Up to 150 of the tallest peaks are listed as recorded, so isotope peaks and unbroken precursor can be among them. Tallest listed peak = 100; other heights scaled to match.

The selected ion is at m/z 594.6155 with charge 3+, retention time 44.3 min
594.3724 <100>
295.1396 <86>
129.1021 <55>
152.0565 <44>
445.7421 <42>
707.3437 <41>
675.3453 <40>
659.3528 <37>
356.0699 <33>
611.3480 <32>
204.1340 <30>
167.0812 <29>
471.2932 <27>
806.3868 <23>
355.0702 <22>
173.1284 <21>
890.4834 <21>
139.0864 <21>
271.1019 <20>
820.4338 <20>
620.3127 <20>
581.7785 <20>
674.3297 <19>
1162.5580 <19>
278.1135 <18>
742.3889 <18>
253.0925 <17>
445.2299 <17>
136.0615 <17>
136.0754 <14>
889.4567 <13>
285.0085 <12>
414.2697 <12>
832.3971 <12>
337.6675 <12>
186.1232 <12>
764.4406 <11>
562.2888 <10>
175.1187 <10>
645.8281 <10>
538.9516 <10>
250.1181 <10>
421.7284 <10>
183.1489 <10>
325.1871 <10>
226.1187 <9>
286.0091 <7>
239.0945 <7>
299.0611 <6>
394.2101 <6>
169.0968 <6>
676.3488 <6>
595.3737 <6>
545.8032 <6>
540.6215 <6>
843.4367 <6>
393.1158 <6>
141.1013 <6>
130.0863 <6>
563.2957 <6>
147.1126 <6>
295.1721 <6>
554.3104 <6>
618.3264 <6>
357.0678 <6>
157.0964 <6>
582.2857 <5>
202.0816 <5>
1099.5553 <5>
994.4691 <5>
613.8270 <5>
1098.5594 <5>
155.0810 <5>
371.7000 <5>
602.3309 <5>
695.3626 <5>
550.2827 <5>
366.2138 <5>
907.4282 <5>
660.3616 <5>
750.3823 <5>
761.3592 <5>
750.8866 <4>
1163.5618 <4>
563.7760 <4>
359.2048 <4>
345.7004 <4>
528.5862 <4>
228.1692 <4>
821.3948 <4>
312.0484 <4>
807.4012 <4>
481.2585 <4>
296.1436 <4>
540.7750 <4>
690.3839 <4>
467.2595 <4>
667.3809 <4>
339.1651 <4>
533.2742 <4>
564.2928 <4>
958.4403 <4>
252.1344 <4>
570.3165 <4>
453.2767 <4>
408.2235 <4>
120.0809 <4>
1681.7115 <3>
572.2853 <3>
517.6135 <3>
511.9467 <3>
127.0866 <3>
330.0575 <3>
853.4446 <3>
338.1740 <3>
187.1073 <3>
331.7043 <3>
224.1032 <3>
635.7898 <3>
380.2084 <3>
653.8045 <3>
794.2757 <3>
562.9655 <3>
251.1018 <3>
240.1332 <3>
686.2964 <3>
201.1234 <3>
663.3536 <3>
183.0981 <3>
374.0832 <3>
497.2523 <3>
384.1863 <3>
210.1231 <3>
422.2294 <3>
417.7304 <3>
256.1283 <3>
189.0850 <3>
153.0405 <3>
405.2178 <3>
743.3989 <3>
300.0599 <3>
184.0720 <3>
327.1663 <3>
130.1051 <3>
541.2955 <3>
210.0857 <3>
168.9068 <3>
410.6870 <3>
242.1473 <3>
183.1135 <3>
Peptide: S[Phospho]PQVKPASTM[Oxidation]GMGPLGK
ID confidence: about even, 50%
Close rivals: S[Phospho]PQVKPASTMGM[Oxidation]GPLGK - about even, 45%
Source protein: Treacle protein (TCOF1, Q13428); Precursor neutral mass: 1780.825 Da
Labelled peaks (top candidate): 147.1126 (y1); 204.1340 (y2); 414.2697 (y4); 471.2932 (y5); 602.3309 (y6); 659.3528 (y7); 806.3868 (y8); 907.4282 (y9); 994.4691 (y10); 1162.5580 (y12); 581.7785 (y12^2); 645.8281 (y13^2); 695.3626 (y14^2); 538.9516 (y16^3); 393.1158 (b3); 129.1021 (y1-H2O); 130.0863 (y1-NH3); 186.1232 (y2-H2O); 187.1073 (y2-NH3); 742.3889 (y8-CH4SO); 843.4367 (y9-CH4SO); 1098.5594 (y12-CH4SO); 613.8270 (y13-CH4SO^2); 750.3823 (y15-H2O^2); 167.0812 (b2-H3PO4); 295.1396 (b3-H3PO4); 394.2101 (b4-H3PO4); 345.7004 (b7-H3PO4^2); 958.4403 (b9-H2O); 256.1283 (internal-PAS); 325.1871 (internal-PQV); 130.1051 (y1-H2O iso1); 296.1436 (b3-H3PO4 iso1); 582.2857 (y12^2 iso1); 660.3616 (y7 iso1); 743.3989 (y8-CH4SO iso1); 750.8866 (y15-H2O^2 iso1); 1099.5553 (y12-CH4SO iso1); 1163.5618 (y12 iso1)

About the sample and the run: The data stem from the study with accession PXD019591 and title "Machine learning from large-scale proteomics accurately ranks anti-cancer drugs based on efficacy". The biological source of the sample is Homo sapiens. Conditions of this sample: material: cancer cell line. Digest: trypsin. The fragmentation method was HCD, and the measurements were made on Q Exactive Plus.